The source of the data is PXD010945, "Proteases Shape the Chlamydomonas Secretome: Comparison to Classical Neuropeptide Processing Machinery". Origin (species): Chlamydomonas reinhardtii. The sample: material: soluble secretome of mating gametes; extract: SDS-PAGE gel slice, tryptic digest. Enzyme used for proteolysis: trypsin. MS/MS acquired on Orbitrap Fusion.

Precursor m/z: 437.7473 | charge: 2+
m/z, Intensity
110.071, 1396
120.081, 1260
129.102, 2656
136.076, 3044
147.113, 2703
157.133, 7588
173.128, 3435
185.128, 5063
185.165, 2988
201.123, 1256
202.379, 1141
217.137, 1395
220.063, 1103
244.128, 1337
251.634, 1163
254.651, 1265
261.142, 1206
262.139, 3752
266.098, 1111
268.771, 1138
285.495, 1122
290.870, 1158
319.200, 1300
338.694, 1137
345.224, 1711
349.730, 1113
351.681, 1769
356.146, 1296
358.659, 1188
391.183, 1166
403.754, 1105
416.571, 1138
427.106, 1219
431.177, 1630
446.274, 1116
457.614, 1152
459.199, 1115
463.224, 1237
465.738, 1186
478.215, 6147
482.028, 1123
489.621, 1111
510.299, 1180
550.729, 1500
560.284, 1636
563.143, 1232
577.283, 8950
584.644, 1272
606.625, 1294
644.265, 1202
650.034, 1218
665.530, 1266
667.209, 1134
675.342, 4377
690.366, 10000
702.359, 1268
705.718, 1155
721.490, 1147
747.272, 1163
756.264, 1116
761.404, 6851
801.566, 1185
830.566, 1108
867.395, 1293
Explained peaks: 129.102 = y1-H2O, 147.113 = y1, 157.133 = a2, 185.128 = b2, 244.128 = y2-H2O, 262.139 = y2, 391.183 = y3, 431.177 = internal VSED, 478.215 = y4, 577.283 = y5, 690.366 = y6, 761.404 = y7
Rank 1: IAIVSEDK, 0.99
Modifications: none | Chemical formula: C38H67N9O14 | Monoisotopic mass: 873.4807 Da | Precursor mass error: -0.8 ppm | Explained intensity: 44% | Protein match: Uncharacterized protein (CHLRE_09g409350v5, A0A2K3DFI2) | Observed mass: 873.480 Da | Order taken from the database: none